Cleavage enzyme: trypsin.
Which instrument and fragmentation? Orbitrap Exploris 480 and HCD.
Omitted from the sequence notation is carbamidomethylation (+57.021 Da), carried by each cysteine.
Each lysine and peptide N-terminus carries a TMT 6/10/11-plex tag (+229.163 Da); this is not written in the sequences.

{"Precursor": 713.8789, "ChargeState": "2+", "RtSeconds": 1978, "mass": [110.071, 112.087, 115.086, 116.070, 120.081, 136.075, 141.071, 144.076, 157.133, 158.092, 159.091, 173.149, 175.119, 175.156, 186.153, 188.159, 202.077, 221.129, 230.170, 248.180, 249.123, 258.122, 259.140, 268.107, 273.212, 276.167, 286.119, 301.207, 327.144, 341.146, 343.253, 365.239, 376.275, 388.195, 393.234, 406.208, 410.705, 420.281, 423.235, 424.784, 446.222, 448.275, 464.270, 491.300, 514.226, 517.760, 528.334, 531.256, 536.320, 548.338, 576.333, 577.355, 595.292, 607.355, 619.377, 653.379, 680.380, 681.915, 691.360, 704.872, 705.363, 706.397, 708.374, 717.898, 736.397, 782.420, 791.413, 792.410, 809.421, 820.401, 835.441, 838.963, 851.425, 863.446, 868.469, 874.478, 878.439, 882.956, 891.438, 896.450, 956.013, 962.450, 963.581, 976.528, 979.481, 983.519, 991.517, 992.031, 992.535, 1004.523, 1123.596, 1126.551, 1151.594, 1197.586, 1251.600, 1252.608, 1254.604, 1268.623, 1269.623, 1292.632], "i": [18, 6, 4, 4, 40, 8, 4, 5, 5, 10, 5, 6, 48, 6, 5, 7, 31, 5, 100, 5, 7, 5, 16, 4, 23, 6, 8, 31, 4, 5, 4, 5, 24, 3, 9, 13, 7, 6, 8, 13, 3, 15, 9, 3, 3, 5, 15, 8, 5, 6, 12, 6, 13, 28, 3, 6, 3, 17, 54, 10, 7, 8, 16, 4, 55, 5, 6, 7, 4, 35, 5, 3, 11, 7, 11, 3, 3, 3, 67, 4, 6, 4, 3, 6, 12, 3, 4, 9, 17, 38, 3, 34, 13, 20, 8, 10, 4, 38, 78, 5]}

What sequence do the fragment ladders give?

Precursor neutral mass is 1425.743 Da (m/z 713.8789, charge state 2+).

We read the y series from the C-terminus, starting from water plus a proton (19.018):
y1 175.119: +156.101 = R
y2 276.167: +101.048 = T
y3 423.235: +147.068 = F
y4 536.320: +113.085 = L/I
y5 607.355: +71.035 = A
y6 736.397: +129.042 = E
y7 851.425: +115.028 = D
y8 979.481: +128.056 = Q
y9 1126.551: +147.070 = F
What remains between the final y ion and the whole peptide (MH+)? 300.20 = A with the terminal +229.16

Reading from the N-terminal end, the b series starts at a proton (1.007):
b1 301.207: +300.200 = A with the terminal +229.16
b2 448.275: +147.068 = F
b3 576.333: +128.058 = Q
b4 691.360: +115.027 = D
b5 820.401: +129.041 = E
b6 891.438: +71.037 = A
b7 1004.523: +113.085 = L/I
b8 1151.594: +147.071 = F
From: last b ion; to: whole peptide (MH+ - H2O); difference: 257.15 = possibly R + T

Record: peptide AFQDEALFTR, matched; mass 1425.746 Da, calculated. The masses do not tell L from I, so that choice is not read from the ladders.

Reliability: almost certain
Peak assignments: 175.119 = y1, 276.167 = y2, 423.235 = y3, 536.320 = y4, 607.355 = y5, 736.397 = y6, 851.425 = y7, 979.481 = y8, 1126.551 = y9, 301.207 = b1, 448.275 = b2, 576.333 = b3, 691.360 = b4, 820.401 = b5, 891.438 = b6, 1004.523 = b7, 1151.594 = b8, 158.092 = y1-NH3, 259.140 = y2-NH3, 406.208 = y3-NH3, 962.450 = y8-NH3, 273.212 = a1, 420.281 = a2, 548.338 = a3, 792.410 = a5, 863.446 = a6, 976.528 = a7, 1123.596 = a8, 704.872 = precursor-H2O^2, 705.363 = precursor-NH3^2, 221.129 = int FT-CO, 249.123 = int FT, 112.087 = imm. R-NH3, 120.081 = imm. F, 230.170 = tag ion